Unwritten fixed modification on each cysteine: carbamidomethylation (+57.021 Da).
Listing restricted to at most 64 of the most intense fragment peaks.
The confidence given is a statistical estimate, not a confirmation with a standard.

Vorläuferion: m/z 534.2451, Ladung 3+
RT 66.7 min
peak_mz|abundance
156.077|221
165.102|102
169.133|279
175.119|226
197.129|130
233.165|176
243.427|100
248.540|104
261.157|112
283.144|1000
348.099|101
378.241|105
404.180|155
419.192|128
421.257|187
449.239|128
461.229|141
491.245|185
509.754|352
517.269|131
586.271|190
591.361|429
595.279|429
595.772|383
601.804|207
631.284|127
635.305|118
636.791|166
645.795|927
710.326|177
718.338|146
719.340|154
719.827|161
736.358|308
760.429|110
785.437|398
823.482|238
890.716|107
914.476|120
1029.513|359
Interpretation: YFTCDEGHGIFVR (99%)
Modifications: only the fixed ones
Share of listed intensity explained: 56%
Cleavages seen: 9 of 12
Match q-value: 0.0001
Precursor neutral mass: 1599.713 Da
Residues the ladder does not order: G7-H8, G9-I10, F11-V12
Interpreted peaks: [(175.119, "y1"), (421.257, "y3"), (591.361, "y5"), (785.437, "y7"), (914.476, "y8"), (1029.513, "y9"), (595.279, "y10^2"), (645.795, "y11^2"), (719.340, "y12^2"), (449.239, "y8-NH3^2"), (586.271, "y10-H2O^2"), (636.791, "y11-H2O^2"), (710.326, "y12-H2O^2"), (283.144, "a2"), (233.165, "int IF-CO"), (261.157, "int IF")]

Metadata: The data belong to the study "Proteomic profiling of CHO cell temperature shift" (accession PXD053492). Sample source (organism): Cricetulus griseus. Recorded for this sample: strain: CHO-K1 (monoclonal antibody producing); material: cells; medium: SFM-II; treatment: 37 °C (no shift). Enzyme used for proteolysis: trypsin. Which instrument and fragmentation? Orbitrap Eclipse and HCD.